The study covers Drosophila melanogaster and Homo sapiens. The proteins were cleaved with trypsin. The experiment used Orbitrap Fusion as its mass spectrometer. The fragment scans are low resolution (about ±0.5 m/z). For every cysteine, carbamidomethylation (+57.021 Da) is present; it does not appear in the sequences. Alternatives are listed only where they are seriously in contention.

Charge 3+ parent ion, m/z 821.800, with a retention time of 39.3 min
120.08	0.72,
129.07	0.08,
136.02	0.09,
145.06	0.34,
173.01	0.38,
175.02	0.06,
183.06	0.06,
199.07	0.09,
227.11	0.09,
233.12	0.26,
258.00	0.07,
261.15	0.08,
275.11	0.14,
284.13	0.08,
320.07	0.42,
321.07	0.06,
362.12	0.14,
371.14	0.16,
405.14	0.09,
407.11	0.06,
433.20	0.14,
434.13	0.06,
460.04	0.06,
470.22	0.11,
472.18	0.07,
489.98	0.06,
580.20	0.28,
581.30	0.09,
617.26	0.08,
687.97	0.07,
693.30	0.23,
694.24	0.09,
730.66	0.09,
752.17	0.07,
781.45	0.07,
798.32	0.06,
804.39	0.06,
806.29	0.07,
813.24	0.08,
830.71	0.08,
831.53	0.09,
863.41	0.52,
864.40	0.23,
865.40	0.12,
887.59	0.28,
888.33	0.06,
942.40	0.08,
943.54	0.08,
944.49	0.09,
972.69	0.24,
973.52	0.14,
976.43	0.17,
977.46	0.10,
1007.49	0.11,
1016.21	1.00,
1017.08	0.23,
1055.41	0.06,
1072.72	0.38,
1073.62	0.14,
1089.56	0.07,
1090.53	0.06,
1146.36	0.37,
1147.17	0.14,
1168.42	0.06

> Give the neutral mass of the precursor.
(m/z − 1.00728) × 3 = 2462.378 Da.

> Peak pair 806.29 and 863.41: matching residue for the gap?
The residue matching the gap of 57.12 is glycine (G), residue mass 57.02.

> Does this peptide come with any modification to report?
No reportable modification.

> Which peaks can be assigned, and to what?
  362.12 y3 +NTK
  580.20 y5 +FA
  693.30 y6 +I
  806.29 y7 +L
  863.41 y8 +G
  976.43 y9 +I
  1089.56 y10 +L
  781.45 y14++
  887.59 y16++ +LV
  944.49 y17++ +L
  972.69 y18++ +G
  1072.72 y20++ +IS
  1146.36 y21++ +F
  173.01 b2 +TA
  320.07 b3 +F
  687.97 b13++
  942.40 b18++
  129.07 y1-H2O
  145.06 a2
  405.14 a4
  433.20 y4 or b4
  1016.21 y19++ or b19++
  120.08 Imm-F
  581.30 y5 isotope
  694.24 y6 isotope
  864.40 y8 isotope
  977.46 y9 isotope

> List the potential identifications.
TAFISGLLVNDKDLIGLIFANTK (99%)

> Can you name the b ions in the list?
b2, b3, b13 and b18.

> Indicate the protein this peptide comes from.
ATP-dependent DNA helicase 2 subunit 1 (Irbp, Q23976, Drosophila melanogaster), residues 59 to 81.